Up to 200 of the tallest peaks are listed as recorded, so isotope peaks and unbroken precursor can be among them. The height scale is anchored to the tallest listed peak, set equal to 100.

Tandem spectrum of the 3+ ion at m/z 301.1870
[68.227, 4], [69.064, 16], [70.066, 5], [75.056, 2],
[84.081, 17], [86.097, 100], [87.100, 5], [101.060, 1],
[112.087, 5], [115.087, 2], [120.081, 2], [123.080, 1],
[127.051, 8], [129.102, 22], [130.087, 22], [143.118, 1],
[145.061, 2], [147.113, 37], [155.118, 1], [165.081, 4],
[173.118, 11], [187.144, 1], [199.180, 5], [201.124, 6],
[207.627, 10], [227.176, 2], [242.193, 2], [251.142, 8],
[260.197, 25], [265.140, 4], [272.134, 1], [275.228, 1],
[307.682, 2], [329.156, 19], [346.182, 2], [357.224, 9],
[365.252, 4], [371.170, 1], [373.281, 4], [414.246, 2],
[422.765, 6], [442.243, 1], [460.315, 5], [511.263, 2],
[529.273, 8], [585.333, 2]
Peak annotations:
m/z 84.081: immonium K-NH3
m/z 86.097: immonium L/I
m/z 87.100: immonium L/I 13C
m/z 112.087: immonium R-NH3
m/z 129.102: y1-H2O
m/z 130.087: y1-NH3
m/z 145.061: a2
m/z 147.113: y1
m/z 165.081: b3^2
m/z 187.144: y3^2
m/z 199.180: internal II-CO
m/z 201.124: internal IS
m/z 227.176: internal II
m/z 260.197: y2
m/z 265.140: b5^2
m/z 272.134: internal DR
m/z 329.156: b3
m/z 357.224: internal RIS
m/z 365.252: y6^2
m/z 373.281: y3
m/z 414.246: a4
m/z 422.765: y7^2
m/z 442.243: b4
m/z 460.315: y4
m/z 511.263: b5-H2O
m/z 529.273: b5
Possible identities:
1. GDRISIIK, firm, 99%
Mods: none
Monoisotopic mass: 900.5393 Da
Error: -0.1 ppm
Intensity explained: 79%
Cleavages seen: 7 of 7
Organism: Xenopus laevis
Order taken from the database: none

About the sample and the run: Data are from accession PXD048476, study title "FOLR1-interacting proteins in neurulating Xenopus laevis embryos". Species: Xenopus laevis. The proteins were cleaved with trypsin. The peptides were measured on Q Exactive.